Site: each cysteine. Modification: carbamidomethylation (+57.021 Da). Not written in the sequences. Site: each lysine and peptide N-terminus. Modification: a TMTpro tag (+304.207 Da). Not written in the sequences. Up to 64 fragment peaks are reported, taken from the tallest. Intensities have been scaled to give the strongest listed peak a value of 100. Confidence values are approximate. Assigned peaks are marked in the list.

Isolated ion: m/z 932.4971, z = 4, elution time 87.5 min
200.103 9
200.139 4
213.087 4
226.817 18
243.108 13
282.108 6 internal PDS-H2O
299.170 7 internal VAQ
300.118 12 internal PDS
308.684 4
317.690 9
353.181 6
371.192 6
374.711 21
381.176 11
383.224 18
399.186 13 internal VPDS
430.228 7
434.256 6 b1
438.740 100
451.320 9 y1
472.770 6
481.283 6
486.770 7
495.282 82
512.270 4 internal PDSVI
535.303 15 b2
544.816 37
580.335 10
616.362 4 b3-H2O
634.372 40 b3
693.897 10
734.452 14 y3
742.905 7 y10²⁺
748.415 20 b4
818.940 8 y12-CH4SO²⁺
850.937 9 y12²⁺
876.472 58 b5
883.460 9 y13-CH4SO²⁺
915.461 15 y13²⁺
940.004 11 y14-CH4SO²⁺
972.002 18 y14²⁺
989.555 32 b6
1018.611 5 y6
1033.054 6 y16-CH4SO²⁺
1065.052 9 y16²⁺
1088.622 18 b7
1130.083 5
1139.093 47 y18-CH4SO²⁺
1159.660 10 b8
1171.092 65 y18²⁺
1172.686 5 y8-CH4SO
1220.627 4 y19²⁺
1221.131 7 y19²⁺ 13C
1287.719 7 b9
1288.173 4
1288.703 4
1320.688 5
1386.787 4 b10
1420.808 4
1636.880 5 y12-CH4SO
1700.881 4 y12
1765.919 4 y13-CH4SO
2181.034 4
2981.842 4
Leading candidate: ETVNQLVAQVPDSVIESETFAM(+15.99)AGRPWK
P(correct): 99%
Formula: C153[13C]14H266N38[15N]4O51S
Theoretical neutral mass: 3725.9584 Da
Precursor error: +0.2 ppm
Explained intensity: 55%
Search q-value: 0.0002
Source protein: 2-oxoadipate dioxygenase/decarboxylase (Bd2420, Q6MKH3)
Organism: Bdellovibrio bacteriovorus
Observed mass: 3725.959 Da
Order not fixed by the main ion series: P11-D12, S13-V14, S17-E18, T19-M22, A23-R25, P26-W27

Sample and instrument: Species of origin: Bdellovibrio bacteriovorus HD100. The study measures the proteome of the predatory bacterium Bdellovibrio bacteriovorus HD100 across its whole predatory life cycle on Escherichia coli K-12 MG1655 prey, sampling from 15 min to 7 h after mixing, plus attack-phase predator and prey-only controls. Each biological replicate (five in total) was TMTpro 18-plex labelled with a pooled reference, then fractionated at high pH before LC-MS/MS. Sample details: strain: HD100 and K-12 MG1655; material: cell pellet; genotype: wild type; medium: Ca/HEPES buffer. The digest was prepared with trypsin. Note that the instrument was Orbitrap Fusion Lumos.